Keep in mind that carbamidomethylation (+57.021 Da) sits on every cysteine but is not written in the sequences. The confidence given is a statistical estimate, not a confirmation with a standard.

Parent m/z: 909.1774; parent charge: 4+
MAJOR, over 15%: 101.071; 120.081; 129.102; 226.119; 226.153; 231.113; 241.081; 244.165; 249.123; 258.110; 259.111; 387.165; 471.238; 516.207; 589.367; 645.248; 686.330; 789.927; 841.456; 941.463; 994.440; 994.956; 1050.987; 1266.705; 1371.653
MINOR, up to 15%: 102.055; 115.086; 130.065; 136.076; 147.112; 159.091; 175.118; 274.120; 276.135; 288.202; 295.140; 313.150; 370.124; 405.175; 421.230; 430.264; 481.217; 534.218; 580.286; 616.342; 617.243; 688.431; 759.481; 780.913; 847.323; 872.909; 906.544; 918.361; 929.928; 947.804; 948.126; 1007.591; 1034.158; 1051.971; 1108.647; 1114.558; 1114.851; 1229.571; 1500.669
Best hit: EFQEEMAALKENLLEDDKEPCCLPQWSVPK (90%)
Modified residues: only the fixed ones; Precursor error: -0.9 ppm; Intensity explained: 62%; Bonds covered: 12 of 29; Protein match: Polyamine-modulated factor 1-binding protein 1 (PMFBP1, Q8TBY8); Measured neutral mass: 3632.680 Da; Order not fixed by the main ion series: E1-Q3, E5-L13, D16-E19, P20-C21, C22-L23, P24-Q25, S27-V28
Peak identities: 147.112 = y1 | 244.165 = y2 | 430.264 = y4 | 616.342 = y5 | 841.456 = y7 | 421.230 = y7^2+ | 1114.558 = y9 | 1371.653 = y11 | 686.330 = y11^2+ | 929.928 = y15^2+ | 994.440 = y16^2+ | 1050.987 = y17^2+ | 1034.158 = y26^3+ | 405.175 = b3 | 534.218 = b4 | 129.102 = y1-18 | 226.153 = y2-18 | 259.111 = b2-18 | 387.165 = b3-18 | 516.207 = b4-18 | 645.248 = b5-18 | 847.323 = b7-18 | 918.361 = b8-18 | 102.055 = a1 | 249.123 = a2 | 226.119 = int. PQ | 258.110 = int. QE | 274.120 = int. CL | 276.135 = int. FQ | 101.071 = imm. Q | 120.081 = imm. F | 159.091 = imm. W

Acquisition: The specimen is from Homo sapiens. enzyme=trypsin. Fragmentation mode: HCD.